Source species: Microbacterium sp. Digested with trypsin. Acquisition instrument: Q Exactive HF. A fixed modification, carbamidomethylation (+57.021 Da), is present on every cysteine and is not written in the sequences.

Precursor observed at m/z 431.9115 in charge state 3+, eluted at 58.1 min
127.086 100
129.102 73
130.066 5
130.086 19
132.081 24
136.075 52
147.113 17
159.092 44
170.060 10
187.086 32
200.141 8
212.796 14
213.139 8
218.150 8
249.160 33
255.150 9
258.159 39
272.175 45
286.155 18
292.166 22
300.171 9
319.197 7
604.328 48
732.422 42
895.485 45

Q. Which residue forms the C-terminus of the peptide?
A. Lysine, written K.

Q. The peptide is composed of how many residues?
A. The peptide is 11 residues long.

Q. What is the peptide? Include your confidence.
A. VWIYKGDLTAK
Confidence: 99%

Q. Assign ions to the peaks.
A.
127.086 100 ?
129.102 73 y1-H2O
130.066 5 ?
130.086 19 y1-NH3
132.081 24 ?
136.075 52 Y immonium
147.113 17 y1
159.092 44 W immonium
170.060 10 ?
187.086 32 ?
200.141 8 y2-H2O
212.796 14 ?
213.139 8 ?
218.150 8 y2
249.160 33 ?
255.150 9 ?
258.159 39 a2
272.175 45 int. WI-CO
286.155 18 b2
292.166 22 int. YK
300.171 9 int. WI
319.197 7 y3
604.328 48 y6
732.422 42 y7
895.485 45 y8

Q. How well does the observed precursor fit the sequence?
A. We calculate m/z 431.9116, so the error is -0.2 ppm.

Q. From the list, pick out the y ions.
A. y1, y2, y3, y6, y7 and y8.

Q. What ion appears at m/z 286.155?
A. The peak at m/z 286.155 is the ion b2, which here means the first 2 residues (VW), charge 1+.